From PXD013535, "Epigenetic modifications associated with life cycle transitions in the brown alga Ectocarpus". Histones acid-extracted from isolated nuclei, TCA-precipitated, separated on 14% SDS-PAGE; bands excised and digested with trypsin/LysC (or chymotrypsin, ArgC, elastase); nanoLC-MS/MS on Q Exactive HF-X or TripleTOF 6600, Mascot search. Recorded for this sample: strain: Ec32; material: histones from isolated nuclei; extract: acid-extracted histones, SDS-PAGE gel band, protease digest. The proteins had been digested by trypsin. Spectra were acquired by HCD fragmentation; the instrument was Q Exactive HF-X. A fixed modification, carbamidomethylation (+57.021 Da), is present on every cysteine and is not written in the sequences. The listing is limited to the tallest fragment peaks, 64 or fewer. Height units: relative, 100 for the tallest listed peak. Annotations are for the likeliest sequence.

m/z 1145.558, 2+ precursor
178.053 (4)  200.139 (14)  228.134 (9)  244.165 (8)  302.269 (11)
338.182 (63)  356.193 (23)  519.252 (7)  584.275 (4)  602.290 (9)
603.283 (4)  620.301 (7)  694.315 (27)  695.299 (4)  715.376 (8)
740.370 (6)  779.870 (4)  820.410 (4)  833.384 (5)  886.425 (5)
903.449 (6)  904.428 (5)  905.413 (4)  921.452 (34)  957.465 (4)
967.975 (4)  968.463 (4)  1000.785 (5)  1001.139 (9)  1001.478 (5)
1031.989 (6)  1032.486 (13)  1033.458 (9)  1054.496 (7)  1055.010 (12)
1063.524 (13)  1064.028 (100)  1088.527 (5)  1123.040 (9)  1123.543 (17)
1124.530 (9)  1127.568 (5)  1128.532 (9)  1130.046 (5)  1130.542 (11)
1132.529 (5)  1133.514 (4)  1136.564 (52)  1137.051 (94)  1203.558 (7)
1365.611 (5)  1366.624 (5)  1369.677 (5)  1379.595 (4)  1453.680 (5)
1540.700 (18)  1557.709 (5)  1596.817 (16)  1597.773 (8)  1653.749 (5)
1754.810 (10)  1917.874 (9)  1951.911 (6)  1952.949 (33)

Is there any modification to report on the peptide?
Yes, as follows: deamidation on Q12.

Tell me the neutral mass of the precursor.
It comes to 2289.101 Da, via (m/z − 1.00728) × 2.

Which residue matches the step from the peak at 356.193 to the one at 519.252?
The two peaks differ by 163.059; this matches tyrosine (Y), residue mass 163.063.

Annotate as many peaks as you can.
200.139 → a2
228.134 → b2
338.182 → y2
356.193 → b3
519.252 → b4
602.290 → b5-H2O
603.283 → b5-NH3
620.301 → b5
694.315 → y6
715.376 → b6-H2O
820.410 → b7
833.384 → y7-NH3
886.425 → y16++
903.449 → y8-H2O
904.428 → y8-NH3
921.452 → y8
967.975 → y17++
968.463 → b18-NH3++
1031.989 → y18++
1032.486 → y9-H2O
1033.458 → y9-NH3
1055.010 → b19++
1088.527 → y19++
1123.543 → b10-H2O
1124.530 → b10-NH3
1132.529 → y10-NH3
1136.564 → precursor-H2O++
1137.051 → precursor-NH3++
1203.558 → y11-NH3
1366.624 → y12-NH3
1369.677 → b12
1453.680 → y13-NH3
1540.700 → y14-NH3
1557.709 → y14
1596.817 → b14
1754.810 → y16-NH3
1917.874 → y17-NH3
1952.949 → b18

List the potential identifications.
NIQYTISSYAVQ[Deamidated]ARPSGDRY - secure, 98%